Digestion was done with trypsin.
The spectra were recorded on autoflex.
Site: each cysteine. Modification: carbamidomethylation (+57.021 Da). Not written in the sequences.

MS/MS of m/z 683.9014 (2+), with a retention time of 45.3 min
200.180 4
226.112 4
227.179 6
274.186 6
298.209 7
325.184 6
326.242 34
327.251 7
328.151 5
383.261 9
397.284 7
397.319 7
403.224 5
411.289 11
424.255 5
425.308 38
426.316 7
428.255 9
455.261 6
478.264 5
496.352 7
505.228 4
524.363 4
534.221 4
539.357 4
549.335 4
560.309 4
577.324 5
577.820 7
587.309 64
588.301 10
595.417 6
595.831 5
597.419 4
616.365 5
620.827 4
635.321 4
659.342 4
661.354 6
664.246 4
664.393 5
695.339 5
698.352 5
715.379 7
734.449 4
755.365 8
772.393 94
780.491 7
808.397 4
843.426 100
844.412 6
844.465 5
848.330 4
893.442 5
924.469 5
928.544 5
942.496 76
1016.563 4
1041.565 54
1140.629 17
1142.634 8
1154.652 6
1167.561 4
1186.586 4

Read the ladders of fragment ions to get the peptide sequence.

Precursor record: m/z 683.9014 | charge 2+ | neutral mass 1365.788 Da.

Here is the y series, read from the C-terminus and starting from water plus a proton (19.018):
y2 274.186: +255.168 = a gap consistent with R + V
y3 403.224: +129.038 = E
y5 587.309: +184.085 = a gap consistent with P + S
y6 715.379: +128.070 = Q
y7 772.393: +57.014 = G
y8 843.426: +71.033 = A
y9 942.496: +99.070 = V
y10 1041.565: +99.069 = V
y11 1140.629: +99.064 = V
From the last y ion to the whole peptide (MH+): 226.17 = a mass that would fit L/I + L/I

b fragments, read from the N-terminus, starting with one proton (1.007):
b2 227.179: +226.172 = a mass that would fit L/I + L/I
b3 326.242: +99.063 = V
b4 425.308: +99.066 = V
b6 595.417: +170.109 = a gap consistent with A + V, or G + L/I
b8 780.491: +185.074 = a gap consistent with A + N, or G + Q

Partial sequence: [226.172]VVVAGQ[184.085]E[255.168].

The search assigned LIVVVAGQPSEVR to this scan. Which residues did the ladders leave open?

226.172 Da is LI, whose residues add up to 226.168.
184.085 Da is PS, whose residues add up to 184.085.
255.168 Da is VR, whose residues add up to 255.170.
Total: 1365.798 Da calculated, 1365.788 Da from the precursor.

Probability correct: 0.99
Peak labels: 227.179 [b2] | 274.186 [y2] | 298.209 [internal-VVV] | 326.242 [b3] | 403.224 [y3] | 425.308 [b4] | 587.309 [y5] | 595.417 [b6] | 698.352 [y6-NH3] | 715.379 [y6] | 755.365 [y7-NH3] | 772.393 [y7] | 780.491 [b8] | 843.426 [y8] | 924.469 [y9-H2O] | 942.496 [y9] | 1041.565 [y10] | 1140.629 [y11]